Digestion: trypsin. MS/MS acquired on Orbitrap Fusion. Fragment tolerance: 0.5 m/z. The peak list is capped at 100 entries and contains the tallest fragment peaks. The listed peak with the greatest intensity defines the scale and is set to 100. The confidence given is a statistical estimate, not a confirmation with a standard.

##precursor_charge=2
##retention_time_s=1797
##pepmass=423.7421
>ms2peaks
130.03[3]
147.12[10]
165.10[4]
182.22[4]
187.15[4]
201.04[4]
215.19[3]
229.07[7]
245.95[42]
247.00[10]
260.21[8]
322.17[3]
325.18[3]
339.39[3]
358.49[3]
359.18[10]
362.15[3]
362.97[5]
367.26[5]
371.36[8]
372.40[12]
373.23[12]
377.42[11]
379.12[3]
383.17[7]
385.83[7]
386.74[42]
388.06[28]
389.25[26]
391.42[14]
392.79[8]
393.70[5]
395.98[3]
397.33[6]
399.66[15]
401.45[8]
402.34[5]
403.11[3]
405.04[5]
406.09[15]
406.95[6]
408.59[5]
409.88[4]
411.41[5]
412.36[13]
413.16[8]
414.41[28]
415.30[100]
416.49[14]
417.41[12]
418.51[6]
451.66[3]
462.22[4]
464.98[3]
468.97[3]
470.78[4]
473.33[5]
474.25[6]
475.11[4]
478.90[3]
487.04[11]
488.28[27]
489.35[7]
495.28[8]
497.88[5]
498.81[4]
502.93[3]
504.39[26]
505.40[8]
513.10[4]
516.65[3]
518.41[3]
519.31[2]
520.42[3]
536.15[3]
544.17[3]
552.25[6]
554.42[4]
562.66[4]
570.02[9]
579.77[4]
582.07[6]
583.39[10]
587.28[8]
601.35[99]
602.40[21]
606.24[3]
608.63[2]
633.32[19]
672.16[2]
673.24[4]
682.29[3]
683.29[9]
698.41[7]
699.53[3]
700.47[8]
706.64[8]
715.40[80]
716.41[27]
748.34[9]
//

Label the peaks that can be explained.
601.35,y5
715.40,y6
245.95,b2
488.28,y4
716.41,y6 isotope
602.40,y5 isotope
373.23,y3
147.12,y1
359.18,b3
583.39,y5-H2O
683.29,b6-NH3
587.28,b5
260.21,y2
229.07,b2-NH3
489.35,y4 isotope
698.41,y6-NH3
474.25,b4
682.29,b6-H2O
130.03,y1-NH3
699.53,y6-NH3 isotope

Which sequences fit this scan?
  MNLDILK, confident, 99%